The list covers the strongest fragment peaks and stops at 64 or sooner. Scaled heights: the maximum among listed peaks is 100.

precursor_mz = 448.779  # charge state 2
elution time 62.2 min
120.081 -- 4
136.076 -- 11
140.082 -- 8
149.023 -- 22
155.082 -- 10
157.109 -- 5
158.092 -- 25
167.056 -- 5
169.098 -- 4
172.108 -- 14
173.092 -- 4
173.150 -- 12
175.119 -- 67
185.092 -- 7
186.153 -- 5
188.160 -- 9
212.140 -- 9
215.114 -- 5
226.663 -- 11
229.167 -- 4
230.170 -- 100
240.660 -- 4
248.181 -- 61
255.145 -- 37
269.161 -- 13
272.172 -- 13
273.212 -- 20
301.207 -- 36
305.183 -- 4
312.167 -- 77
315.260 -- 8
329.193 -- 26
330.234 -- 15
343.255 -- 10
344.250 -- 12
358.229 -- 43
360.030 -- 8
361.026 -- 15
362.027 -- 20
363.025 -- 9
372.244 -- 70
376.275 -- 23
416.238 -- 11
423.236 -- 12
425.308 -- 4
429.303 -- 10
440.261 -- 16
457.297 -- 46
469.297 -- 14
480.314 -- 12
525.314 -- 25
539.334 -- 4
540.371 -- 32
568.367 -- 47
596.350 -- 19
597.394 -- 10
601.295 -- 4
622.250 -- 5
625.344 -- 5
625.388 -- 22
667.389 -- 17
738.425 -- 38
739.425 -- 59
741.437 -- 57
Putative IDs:
1. (tmt)-AAPVPGR (probable)
PTMs: a TMT 6/10/11-plex tag on the N-terminus
Elemental formula: C37[13C]4H70N11[15N]O10
Matched intensity: 43%
Backbone bonds with an ion: 5 of 6
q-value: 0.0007
Protein match: Bcl-2-related ovarian killer protein (BOK, Q9UMX3)
Measured neutral mass: 895.543 Da
Annotation: y1-H2O 157.109, y1-NH3 158.092, y1 175.119, y2-NH3 215.114, intact tag 230.170, a1 273.212, b1 301.207, y3-NH3 312.167, y3 329.193, a2 344.250, b2 372.244, b3 469.297, y5 525.314, a4 540.371, b4 568.367, y6 596.350

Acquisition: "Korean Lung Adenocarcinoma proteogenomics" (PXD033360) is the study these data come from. Species of origin: Homo sapiens. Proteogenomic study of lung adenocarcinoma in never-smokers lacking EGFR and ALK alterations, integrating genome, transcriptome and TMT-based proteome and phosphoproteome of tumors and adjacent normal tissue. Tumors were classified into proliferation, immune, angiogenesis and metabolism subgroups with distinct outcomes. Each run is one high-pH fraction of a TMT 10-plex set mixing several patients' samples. Conditions of this sample: material: lung tissue; clinical group: never-smoker lung adenocarcinoma without EGFR or ALK alteration; extract: tryptic peptides, high-pH reversed-phase fraction, global proteome; fraction: 12. The enzyme used for digestion was trypsin. MS instrument: Q Exactive | fragmentation: HCD.